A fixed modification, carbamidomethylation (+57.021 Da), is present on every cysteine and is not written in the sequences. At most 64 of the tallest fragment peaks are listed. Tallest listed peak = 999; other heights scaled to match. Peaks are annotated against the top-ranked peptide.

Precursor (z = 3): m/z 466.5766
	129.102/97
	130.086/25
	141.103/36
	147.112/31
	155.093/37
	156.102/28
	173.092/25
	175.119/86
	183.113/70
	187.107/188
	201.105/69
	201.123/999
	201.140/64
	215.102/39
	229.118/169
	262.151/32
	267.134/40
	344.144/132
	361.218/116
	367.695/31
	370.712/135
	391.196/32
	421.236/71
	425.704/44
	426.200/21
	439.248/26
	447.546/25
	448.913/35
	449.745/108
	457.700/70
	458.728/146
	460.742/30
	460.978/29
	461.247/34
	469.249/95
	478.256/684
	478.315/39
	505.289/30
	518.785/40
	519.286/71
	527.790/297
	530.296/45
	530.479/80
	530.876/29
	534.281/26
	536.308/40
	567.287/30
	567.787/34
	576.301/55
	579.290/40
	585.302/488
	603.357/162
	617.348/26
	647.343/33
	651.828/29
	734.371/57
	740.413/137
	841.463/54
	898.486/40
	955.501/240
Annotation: 175.12 (y1) | 361.22 (y3) | 603.36 (y4) | 740.41 (y5) | 370.71 (y5++) | 841.46 (y6) | 421.24 (y6++) | 898.49 (y7) | 449.75 (y7++) | 955.50 (y8) | 478.26 (y8++) | 527.79 (y9++) | 585.30 (y10++) | 229.12 (b2) | 344.14 (b3) | 469.25 (y8-H2O++) | 518.79 (y9-H2O++) | 576.30 (y10-H2O++) | 201.12 (a2) | 187.11 (int(SV)) | 215.10 (int(DV))
Top hit: DLDVGGTHK(gg)SVR
Chance of being right: 99%
PTMs: a diglycine remnant of ubiquitin on K9 | Explained intensity: 72% | Cleavages seen: 9 of 11 | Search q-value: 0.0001 | Species: Mus musculus | Neutral mass: 1396.708 Da | Stretches of unproven order: D1-L2, S10-V11

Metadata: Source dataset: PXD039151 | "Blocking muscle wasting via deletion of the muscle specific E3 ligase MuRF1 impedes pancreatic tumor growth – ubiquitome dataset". Material from Mus musculus was analysed. Recorded for this sample: material: tibialis anterior muscle (pooled); extract: diGly (K-ε-GG) ubiquitin remnant peptide enrichment. The digest was prepared with trypsin. Peptides were fragmented with HCD and the spectra were recorded on Orbitrap Fusion Lumos.